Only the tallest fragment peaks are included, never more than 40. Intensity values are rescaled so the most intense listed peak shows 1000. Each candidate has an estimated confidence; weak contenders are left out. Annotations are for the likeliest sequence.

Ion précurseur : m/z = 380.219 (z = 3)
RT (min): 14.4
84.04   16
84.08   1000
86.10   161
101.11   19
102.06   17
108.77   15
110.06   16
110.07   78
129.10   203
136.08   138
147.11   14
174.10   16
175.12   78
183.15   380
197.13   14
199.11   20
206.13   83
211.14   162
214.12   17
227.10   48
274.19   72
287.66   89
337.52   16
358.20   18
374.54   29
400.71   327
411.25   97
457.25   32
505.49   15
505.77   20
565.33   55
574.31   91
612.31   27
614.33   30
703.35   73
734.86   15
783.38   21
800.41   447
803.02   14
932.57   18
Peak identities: [(175.12, "y1"), (274.19, "y2"), (411.25, "y3"), (206.13, "y3++"), (574.31, "y4"), (287.66, "y4++"), (703.35, "y5"), (800.41, "y6"), (400.71, "y6++"), (457.25, "y7++"), (505.77, "y8++"), (337.52, "y8+++"), (565.33, "b5"), (783.38, "y6-NH3"), (101.11, "a1"), (374.54, "parent-NH3+++"), (183.15, "int(PL-CO)"), (199.11, "int(PE-CO)"), (211.14, "int(PL)"), (227.10, "int(PE)"), (84.04, "immonium E-H2O"), (84.08, "immonium K-NH3"), (86.10, "immonium L/I"), (102.06, "immonium E"), (110.07, "immonium H"), (136.08, "immonium Y")]
Sequences that fit:
* KPLPEYHVR (90%)
Modified residues: none | Molecular formula: C53H83N15O13 | Calculated mass: 1137.6295 Da | Explained intensity: 89% | Protein's organism: Homo sapiens | Residues whose order the peaks leave open: none

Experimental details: Sample: Homo sapiens. Conditions of this sample: run type: fraction series; strain: MHCC97H; material: cells; health: hepatocellular carcinoma; method: Q Exactive, data-dependent LC-MS/MS; fraction: fraction 1. Fragmentation type: HCD.